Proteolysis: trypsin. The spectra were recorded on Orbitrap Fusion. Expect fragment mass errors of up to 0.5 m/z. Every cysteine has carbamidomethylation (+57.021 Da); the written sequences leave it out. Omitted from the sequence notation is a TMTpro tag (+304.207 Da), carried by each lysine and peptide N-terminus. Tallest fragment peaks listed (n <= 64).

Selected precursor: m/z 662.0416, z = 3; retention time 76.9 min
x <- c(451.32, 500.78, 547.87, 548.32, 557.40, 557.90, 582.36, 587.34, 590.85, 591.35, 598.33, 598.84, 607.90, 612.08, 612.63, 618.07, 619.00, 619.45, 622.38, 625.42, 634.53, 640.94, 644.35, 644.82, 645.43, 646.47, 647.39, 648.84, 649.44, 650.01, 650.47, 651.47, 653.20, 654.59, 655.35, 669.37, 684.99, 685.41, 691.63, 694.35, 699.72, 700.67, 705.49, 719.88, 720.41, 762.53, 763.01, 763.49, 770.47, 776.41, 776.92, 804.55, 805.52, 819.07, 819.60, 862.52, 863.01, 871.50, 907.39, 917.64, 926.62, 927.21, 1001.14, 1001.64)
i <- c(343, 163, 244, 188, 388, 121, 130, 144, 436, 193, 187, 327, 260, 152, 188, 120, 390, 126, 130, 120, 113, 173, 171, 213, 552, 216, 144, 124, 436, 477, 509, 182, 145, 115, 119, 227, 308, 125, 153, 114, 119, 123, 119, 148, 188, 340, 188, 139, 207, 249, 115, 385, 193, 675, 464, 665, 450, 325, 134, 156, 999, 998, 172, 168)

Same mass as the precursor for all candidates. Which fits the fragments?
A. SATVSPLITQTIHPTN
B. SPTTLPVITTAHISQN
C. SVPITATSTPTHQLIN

It's B: SPTTLPVITTAHISQN. The number of matched b and y ions is 2 for A, 12 for B and 2 for C.

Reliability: very strong, 99%
Fragment annotation:
- b8++, 557.40
- y11++, 590.85
- y5, 598.33
- b9++, 607.90
- y6, 669.37
- b11-H2O++, 684.99
- b12++, 762.53
- y7, 770.47
- b5, 804.55
- b5 13C, 805.52
- b13++, 819.07
- b14++, 862.52
- y8, 871.50
- b15++, 926.62